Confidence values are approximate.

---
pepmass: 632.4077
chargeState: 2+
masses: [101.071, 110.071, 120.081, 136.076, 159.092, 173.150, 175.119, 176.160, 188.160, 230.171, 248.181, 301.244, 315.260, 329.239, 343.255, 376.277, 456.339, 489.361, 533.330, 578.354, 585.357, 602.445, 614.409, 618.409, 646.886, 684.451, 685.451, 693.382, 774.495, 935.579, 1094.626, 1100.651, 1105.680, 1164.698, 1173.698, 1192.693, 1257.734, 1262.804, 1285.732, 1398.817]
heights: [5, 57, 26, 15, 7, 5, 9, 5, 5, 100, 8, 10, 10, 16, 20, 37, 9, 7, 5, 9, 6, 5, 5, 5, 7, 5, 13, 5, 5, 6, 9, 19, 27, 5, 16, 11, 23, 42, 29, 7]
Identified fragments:
ion	m/z
y1 +K[+229.1629]	376.277
y3 +LE	618.409
y6 +FGI	935.579
b1 +[+229.1629]-V	329.239
b3 +FG	533.330
a1	301.244
imm(F)	120.081
intact tag	230.171
Potential peptides:
1. [+229.1629]-VFGILEK[+229.1629] 90%
Modified residues: a TMT 6/10/11-plex tag on the N-terminus and a TMT 6/10/11-plex tag on K7
Elemental formula: C55[13C]8H104N10[15N]2O14
Calculated monoisotopic mass: 1262.8004 Da
Explained intensity: 33%
Bonds covered: 4 of 6
Protein match: Phospholipid-transporting ATPase ABCA3 (ABCA3, Q99758)
Residues: 1662-1668
Taxon: Homo sapiens
Observed mass: 1262.801 Da

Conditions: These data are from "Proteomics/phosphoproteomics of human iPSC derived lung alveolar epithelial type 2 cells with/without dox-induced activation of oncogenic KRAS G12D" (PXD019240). The sample comes from Homo sapiens. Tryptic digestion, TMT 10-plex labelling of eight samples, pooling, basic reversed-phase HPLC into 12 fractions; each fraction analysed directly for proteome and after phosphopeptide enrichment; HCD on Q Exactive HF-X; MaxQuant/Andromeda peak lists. Conditions of this sample: strain: iPSC line with NKX2-1 GFP and SFTPC tdTomato reporters; material: iPSC-derived alveolar epithelial type 2 cells; genotype: doxycycline-inducible KRAS G12D in AAVS1; extract: whole proteome; tmt mix: doxycycline vs vehicle. Digestion enzyme: trypsin. Run on Q Exactive HF-X. The software merged each recognised isotope cluster into one peak at charge 1.